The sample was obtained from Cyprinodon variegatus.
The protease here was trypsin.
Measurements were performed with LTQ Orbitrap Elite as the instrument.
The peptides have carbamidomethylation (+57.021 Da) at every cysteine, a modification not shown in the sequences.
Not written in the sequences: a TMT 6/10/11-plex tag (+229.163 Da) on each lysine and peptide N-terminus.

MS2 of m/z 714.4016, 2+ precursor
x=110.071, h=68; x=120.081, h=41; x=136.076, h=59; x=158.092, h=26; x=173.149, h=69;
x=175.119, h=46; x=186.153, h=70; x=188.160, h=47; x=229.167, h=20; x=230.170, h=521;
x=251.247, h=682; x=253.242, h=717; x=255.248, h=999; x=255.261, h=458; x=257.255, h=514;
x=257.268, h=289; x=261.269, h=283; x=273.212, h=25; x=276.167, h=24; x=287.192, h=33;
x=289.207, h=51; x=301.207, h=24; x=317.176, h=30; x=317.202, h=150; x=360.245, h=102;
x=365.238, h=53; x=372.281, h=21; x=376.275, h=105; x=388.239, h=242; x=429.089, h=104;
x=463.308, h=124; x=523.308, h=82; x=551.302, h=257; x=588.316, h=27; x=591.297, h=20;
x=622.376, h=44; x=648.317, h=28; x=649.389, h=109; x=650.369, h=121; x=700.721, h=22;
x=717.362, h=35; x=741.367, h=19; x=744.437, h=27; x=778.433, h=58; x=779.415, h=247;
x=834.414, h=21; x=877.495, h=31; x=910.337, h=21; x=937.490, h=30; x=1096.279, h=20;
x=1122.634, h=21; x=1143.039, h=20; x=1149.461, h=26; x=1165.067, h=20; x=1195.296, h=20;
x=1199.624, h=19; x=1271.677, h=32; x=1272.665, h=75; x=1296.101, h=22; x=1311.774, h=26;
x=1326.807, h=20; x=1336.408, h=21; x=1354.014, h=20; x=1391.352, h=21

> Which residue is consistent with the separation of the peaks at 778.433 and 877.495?
Observed 99.062, residue mass 99.068, matched to valine (V).

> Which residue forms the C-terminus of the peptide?
Lysine, symbol K.

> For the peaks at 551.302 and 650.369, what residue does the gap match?
The gap comes to 99.067. The residue that fits is valine (V), residue mass 99.068.

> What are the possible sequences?
SAYVEWSK, probability 0.99

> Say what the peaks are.
m/z 136.076: Y immonium
m/z 230.170: tag ion
m/z 289.207: a1
m/z 317.202: b1
m/z 360.245: a2
m/z 376.275: y1
m/z 388.239: b2
m/z 463.308: y2
m/z 523.308: a3
m/z 551.302: b3
m/z 622.376: a4
m/z 649.389: y3
m/z 650.369: b4
m/z 778.433: y4
m/z 779.415: b5
m/z 877.495: y5

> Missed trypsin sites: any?
None were missed.